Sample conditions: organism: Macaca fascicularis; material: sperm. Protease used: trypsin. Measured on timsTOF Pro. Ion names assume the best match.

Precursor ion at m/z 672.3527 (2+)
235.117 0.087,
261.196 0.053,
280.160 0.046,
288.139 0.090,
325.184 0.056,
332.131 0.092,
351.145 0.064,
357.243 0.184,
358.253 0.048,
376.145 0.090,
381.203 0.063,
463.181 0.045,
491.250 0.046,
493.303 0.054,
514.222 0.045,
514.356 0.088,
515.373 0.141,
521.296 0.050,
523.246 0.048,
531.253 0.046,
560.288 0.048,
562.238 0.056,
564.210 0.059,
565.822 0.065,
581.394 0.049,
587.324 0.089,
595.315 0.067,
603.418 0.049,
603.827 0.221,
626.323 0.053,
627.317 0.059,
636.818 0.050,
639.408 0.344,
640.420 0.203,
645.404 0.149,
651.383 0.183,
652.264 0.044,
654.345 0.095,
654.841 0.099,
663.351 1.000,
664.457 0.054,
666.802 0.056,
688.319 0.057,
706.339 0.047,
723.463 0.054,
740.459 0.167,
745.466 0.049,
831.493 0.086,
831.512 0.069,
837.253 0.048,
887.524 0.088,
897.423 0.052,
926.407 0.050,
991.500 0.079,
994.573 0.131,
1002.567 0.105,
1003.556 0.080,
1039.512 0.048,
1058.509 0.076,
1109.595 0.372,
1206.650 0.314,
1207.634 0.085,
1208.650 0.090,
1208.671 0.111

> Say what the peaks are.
{"b2": 235.117, "b3-H2O": 332.131, "internal PDY": 376.145, "internal PDYS": 463.181, "y10-NH3++": 595.315, "y10++": 603.827, "y5": 645.404, "p-H2O++": 663.351, "y7": 831.512, "y8": 994.573, "y9": 1109.595, "y10": 1206.650}

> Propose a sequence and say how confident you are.
HPDYSVMLLLR
Conf.: 99%